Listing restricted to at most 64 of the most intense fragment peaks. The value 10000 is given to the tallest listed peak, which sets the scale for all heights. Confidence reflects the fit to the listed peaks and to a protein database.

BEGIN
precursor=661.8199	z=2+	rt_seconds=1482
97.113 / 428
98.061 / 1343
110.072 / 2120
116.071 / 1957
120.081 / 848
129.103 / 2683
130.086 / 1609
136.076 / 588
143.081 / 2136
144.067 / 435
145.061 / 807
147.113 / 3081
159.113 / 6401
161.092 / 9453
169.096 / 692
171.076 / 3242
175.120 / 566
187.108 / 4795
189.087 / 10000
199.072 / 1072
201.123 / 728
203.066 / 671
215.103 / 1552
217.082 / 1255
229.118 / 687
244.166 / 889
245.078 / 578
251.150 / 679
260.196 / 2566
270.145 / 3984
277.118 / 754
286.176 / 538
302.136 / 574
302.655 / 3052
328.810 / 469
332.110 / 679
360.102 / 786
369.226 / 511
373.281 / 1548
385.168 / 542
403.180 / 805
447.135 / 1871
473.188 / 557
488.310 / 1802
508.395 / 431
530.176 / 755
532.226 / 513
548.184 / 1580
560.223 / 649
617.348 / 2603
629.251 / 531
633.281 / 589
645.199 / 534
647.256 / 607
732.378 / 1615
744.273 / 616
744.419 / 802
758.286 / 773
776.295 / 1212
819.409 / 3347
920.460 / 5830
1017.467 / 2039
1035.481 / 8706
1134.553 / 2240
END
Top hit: TSVDTSDEDILK - almost certain
Precursor error: +0.3 ppm
Matched intensity: 77%
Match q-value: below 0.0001
Taxon: Echinococcus multilocularis
Residues the ladder does not order: T1-S2
Peak identities:
- b2, 189.09
- a2, 161.09
- y9, 1035.48
- internal-SV-28, 159.11
- y8, 920.46
- internal-SV, 187.11
- b3-18, 270.15
- y7, 819.41
- b2-18, 171.08
- y1, 147.11
- y1-18, 129.10
- y5, 617.35
- y2, 260.20
- y10, 1134.55
- y9-18, 1017.47
- internal-SDED, 447.14
- y4, 488.31
- y6, 732.38
- y1-17, 130.09
- internal-VD, 215.10
- y3, 373.28
- internal-DT, 217.08
- internal-DT-18, 199.07
- b4, 403.18
- internal-DED, 360.10
- internal-DI-28, 201.12
- internal-SV-18, 169.10
- internal-DI, 229.12
- internal-SDE, 332.11
- internal-SD, 203.07
- internal-DE, 245.08
- internal-SVD, 302.14
- internal-DEDI, 473.19
- b4-18, 385.17

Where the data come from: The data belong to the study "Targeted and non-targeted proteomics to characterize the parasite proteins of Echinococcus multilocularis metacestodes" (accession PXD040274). Species sampled: Echinococcus multilocularis. The study characterises the proteome of in vitro grown Echinococcus multilocularis metacestodes, comparing vesicle tissue, vesicle fluid and conditioned culture medium, plus vesicle fluid from infected mice, and uses targeted proteomics to follow uptake of HA-tagged antigen B subunits. Experimental condition: material: metacestode vesicle tissue; method: nanoLC C18, Q Exactive, data-dependent label-free. Enzymatic digestion was performed using trypsin. Frag. method: HCD.